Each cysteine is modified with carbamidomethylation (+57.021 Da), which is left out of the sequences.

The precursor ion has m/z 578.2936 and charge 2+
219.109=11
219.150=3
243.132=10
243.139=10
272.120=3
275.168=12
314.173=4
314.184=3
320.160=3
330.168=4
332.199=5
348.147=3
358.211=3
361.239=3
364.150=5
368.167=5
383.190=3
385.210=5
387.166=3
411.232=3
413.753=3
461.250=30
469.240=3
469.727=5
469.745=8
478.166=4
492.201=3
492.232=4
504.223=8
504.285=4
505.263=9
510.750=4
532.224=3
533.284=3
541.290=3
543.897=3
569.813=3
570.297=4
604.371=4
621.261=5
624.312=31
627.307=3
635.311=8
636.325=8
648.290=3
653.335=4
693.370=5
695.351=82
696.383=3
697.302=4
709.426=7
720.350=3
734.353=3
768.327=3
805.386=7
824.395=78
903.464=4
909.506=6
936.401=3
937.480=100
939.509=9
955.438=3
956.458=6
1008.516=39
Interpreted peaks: b2 at 219.11, internal LE at 243.13, y3 at 275.17, internal ALE at 314.17, b3-H2O at 314.18, b3 at 332.20, internal EAY at 364.15, internal ALEA at 385.21, y4 at 461.25, y8++ at 469.24, y5 at 624.31, b6 at 695.35, y7 at 824.40, y8 at 937.48, y9 at 1008.52
Peptide: FALEAYWAGK
Conf.: very strong
Mods: none | Chemical formula: C57H78N12O14 | Error: -2.9 ppm | Cleavages seen: 6 of 9 | Precursor neutral mass: 1154.573 Da | Order not shown by the fragments: E4-A5, A8-K10

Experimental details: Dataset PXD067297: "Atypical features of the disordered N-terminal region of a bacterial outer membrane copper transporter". Sample from Caulobacter vibrioides NA1000. Cleaved with trypsin. Data were collected on timsTOF Pro.